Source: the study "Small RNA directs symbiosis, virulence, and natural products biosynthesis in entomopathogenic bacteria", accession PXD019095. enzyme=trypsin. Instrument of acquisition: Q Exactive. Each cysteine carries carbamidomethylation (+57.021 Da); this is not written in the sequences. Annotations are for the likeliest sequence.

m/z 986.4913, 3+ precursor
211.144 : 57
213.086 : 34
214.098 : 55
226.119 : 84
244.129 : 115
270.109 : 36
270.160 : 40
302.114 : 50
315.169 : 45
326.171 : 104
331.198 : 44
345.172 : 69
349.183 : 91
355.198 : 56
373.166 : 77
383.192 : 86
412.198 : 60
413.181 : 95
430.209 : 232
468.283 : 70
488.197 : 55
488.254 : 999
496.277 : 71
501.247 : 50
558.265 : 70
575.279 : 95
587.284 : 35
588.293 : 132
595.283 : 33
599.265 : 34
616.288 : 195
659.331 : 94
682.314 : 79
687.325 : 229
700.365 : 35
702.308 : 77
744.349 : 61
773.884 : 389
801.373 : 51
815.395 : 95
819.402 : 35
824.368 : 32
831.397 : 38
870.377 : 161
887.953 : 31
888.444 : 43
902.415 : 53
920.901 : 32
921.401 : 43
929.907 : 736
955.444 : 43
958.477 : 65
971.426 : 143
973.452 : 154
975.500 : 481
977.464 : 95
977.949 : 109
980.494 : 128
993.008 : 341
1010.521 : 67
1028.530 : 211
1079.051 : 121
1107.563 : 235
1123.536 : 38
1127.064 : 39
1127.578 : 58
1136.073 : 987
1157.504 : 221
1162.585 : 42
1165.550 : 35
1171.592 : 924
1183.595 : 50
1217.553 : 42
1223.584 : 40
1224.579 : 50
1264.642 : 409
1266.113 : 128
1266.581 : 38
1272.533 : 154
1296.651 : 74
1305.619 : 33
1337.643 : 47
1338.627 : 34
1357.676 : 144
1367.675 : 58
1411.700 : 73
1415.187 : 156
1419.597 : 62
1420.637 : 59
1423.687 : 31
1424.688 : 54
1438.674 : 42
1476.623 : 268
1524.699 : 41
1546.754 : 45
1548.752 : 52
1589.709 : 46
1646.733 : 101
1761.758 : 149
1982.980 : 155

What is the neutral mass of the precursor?
2956.452 Da, from (m/z − 1.00728) × 3.

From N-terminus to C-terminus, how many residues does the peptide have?
The peptide has 27 residues.

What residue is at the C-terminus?
Arginine [R].

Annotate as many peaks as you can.
349.183 is y3 +SSR | 575.279 is y5 +PE | 975.500 is y8 +PFR | 488.254 is y8++ | 1305.619 is y12 | 1546.754 is y14 +LQ | 773.884 is y14++ | 831.397 is y15++ +D | 993.008 is y18++ +PIL | 1028.530 is y19++ +A | 1079.051 is y20++ +T | 1107.563 is y21++ +G | 1136.073 is y22++ +G | 1171.592 is y23++ +A | 1264.642 is y24++ +W | 1357.676 is y25++ +W | 1415.187 is y26++ +D | 244.129 is b2 +KD | 430.209 is b3 +W | 616.288 is b4 +W | 687.325 is b5 +A | 744.349 is b6 +G | 801.373 is b7 +G | 902.415 is b8 +T | 973.452 is b9 +A | 1183.595 is b11 +PI | 1411.700 is b13 +LD | 958.477 is y8-NH3 | 1217.553 is y11-NH3 | 1127.064 is y22-H2O++ | 1162.585 is y23-H2O++ | 226.119 is b2-H2O | 412.198 is b3-H2O | 413.181 is b3-NH3 | 599.265 is b4-NH3 | 955.444 is b9-H2O | 588.293 is a4 | 659.331 is a5 | 980.494 is parent-H2O+++ | 213.086 is int. DP | 302.114 is int. DW | 345.172 is int. WW-CO | 373.166 is int. WW | 488.197 is int. DWW | 1127.578 is y22-H2O++ isotope

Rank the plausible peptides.
KDWWAGGTAPILDLQAGSDPFRPESSR
Confidence in the match: 0.99
Also possible: none close
Further peaks fit a co-eluting peptide: LPNGIGFDWTGMSYQER/2 at m/z 985.95, with 211.144 is b2 | 595.283 is y4 | 682.314 is y5 | 870.377 is y7 | 971.426 is y8 | 1157.504 is y9 | 1272.533 is y10 | 1419.597 is y11 | 1476.623 is y12 | 1589.709 is y13 | 1646.733 is y14